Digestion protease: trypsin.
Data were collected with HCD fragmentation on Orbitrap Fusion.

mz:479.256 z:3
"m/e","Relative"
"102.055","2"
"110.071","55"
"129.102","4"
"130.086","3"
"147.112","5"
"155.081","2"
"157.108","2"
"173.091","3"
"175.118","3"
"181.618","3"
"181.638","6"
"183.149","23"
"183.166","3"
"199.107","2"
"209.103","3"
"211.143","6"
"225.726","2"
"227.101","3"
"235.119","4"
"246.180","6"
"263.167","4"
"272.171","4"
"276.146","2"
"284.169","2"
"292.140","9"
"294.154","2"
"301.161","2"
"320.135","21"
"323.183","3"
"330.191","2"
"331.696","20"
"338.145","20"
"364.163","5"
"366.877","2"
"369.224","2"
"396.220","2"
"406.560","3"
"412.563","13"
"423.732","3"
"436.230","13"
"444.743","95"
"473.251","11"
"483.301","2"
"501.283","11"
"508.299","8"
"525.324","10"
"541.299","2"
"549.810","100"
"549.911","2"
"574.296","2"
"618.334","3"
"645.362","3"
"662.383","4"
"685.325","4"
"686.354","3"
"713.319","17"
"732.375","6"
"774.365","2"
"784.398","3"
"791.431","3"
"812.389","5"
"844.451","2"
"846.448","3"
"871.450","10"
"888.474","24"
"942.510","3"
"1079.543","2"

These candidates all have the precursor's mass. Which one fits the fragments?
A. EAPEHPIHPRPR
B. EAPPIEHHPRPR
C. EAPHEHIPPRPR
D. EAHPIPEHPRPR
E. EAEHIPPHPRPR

Answer: D
How many b and y ions does each candidate match? 8 for A, 8 for B, 6 for C, 14 for D and 8 for E.

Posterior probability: 99%
Explained peaks: 175.12 -> y1; 272.17 -> y2; 525.32 -> y4; 263.17 -> y4++; 662.38 -> y5; 331.70 -> y5++; 791.43 -> y6; 396.22 -> y6++; 888.47 -> y7; 444.74 -> y7++; 501.28 -> y8++; 549.81 -> y9++; 366.88 -> y9+++; 618.33 -> y10++; 412.56 -> y10+++; 338.15 -> b3; 157.11 -> y1-H2O; 508.30 -> y4-NH3; 645.36 -> y5-NH3; 323.18 -> y5-NH3++; 871.45 -> y7-NH3; 436.23 -> y7-NH3++; 541.30 -> y9-NH3++; 320.14 -> b3-H2O; 102.06 -> a1; 173.09 -> a2; 473.25 -> precursor-H2O+++; 183.15 -> internal-PI-CO; 199.11 -> internal-PE-CO; 209.10 -> internal-AH; 211.14 -> internal-PI; 227.10 -> internal-PE; 235.12 -> internal-HP; 364.16 -> internal-PEH; 574.30 -> internal-PIPEH; 110.07 -> immonium H